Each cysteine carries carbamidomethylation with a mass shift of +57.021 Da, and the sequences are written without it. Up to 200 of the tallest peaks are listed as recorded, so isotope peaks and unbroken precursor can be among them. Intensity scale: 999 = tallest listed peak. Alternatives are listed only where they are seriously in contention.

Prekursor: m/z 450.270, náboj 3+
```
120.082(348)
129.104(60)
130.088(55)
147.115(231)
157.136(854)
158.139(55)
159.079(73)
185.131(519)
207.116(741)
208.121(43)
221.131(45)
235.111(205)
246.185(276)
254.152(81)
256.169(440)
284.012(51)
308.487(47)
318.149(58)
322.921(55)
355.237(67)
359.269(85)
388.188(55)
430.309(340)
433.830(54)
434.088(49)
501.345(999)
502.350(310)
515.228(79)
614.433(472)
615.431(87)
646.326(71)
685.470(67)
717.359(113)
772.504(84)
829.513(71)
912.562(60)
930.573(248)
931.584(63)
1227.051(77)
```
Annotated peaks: 147.115 (y1 +K) | 246.185 (y2 +V) | 359.269 (y3 +L) | 430.309 (y4 +A) | 501.345 (y5 +A) | 614.433 (y6 +L) | 685.470 (y7 +A) | 772.504 (y8 +S) | 930.573 (y10 +TG) | 185.131 (b2 +AL) | 129.104 (y1-18) | 130.088 (y1-17) | 912.562 (y10-18) | 254.152 (b3-18) | 646.326 (b7-18) | 157.136 (a2) | 159.079 (internal TG) | 207.116 (internal SF-28) | 235.111 (internal SF) | 256.169 (internal ALA) | 355.237 (internal AALV) | 120.082 (imm F) | 158.139 (a2 iso1) | 208.121 (internal SF-28 iso1) | 502.350 (y5 iso1) | 615.431 (y6 iso1) | 931.584 (y10 iso1)
Proposed sequence: ALSFTGSALAALVK (0.99)
Modifications: none; Formula: C62H105N15O18; Calculated monoisotopic mass: 1347.7762 Da; Cleavages seen: 10 of 13; Species: Homo sapiens

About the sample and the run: Taxonomy: Homo sapiens. Digestion enzyme: trypsin. Fragment ions were generated by HCD.